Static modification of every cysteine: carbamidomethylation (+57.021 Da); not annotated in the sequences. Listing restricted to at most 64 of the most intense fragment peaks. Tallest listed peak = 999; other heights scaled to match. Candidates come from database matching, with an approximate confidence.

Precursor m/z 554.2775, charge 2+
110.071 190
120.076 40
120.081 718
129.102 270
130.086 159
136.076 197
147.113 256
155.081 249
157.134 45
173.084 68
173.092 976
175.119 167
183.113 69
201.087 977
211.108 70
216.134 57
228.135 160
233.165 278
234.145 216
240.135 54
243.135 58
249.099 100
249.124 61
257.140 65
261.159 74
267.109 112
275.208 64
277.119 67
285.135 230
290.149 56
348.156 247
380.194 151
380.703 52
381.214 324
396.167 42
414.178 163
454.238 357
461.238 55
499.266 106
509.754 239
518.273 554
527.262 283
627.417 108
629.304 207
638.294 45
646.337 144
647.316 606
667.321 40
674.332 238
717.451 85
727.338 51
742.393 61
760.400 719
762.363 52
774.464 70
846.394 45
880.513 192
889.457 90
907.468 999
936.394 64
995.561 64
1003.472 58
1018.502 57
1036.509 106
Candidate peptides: {"AEFLEHFSK": "99%"}
Modified residues: none; Formula: C52H74N12O15; Precursor error: +0.7 ppm; Explained intensity: 80%; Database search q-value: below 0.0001; Organism: Flavobacterium johnsoniae
Labelled peaks:
110.071 190 imm H
120.076 40 n/a
120.081 718 imm F
129.102 270 y1-H2O
130.086 159 y1-NH3
136.076 197 n/a
147.113 256 y1
155.081 249 n/a
157.134 45 n/a
173.084 68 n/a
173.092 976 a2
175.119 167 n/a
183.113 69 n/a
201.087 977 b2
211.108 70 n/a
216.134 57 y2-H2O
228.135 160 n/a
233.165 278 FL-CO internal
234.145 216 y2
240.135 54 n/a
243.135 58 LE internal
249.099 100 EH-H2O internal
249.124 61 EF-CO internal
257.140 65 HF-CO internal
261.159 74 FL internal
267.109 112 EH internal
275.208 64 n/a
277.119 67 EF internal
285.135 230 HF internal
290.149 56 n/a
348.156 247 b3
380.194 151 LEH internal
380.703 52 y6²⁺
381.214 324 y3
396.167 42 EHF-H2O internal
414.178 163 EHF internal
454.238 357 y7²⁺
461.238 55 b4
499.266 106 n/a
509.754 239 y8-H2O²⁺
518.273 554 y4
527.262 283 FLEH internal
627.417 108 n/a
629.304 207 y5-H2O
638.294 45 n/a
646.337 144 n/a
647.316 606 y5
667.321 40 n/a
674.332 238 n/a
717.451 85 n/a
727.338 51 b6
742.393 61 y6-H2O
760.400 719 y6
762.363 52 n/a
774.464 70 n/a
846.394 45 n/a
880.513 192 n/a
889.457 90 y7-H2O
907.468 999 y7
936.394 64 n/a
995.561 64 n/a
1003.472 58 n/a
1018.502 57 y8-H2O
1036.509 106 y8

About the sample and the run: The sample comes from Flavobacterium johnsoniae UW101. Conditions of this sample: strain: UW101; extract: SDS-PAGE gel bands, trypsin digest. Proteins were cut into peptides with trypsin. For these measurements the instrument was Orbitrap Fusion Lumos.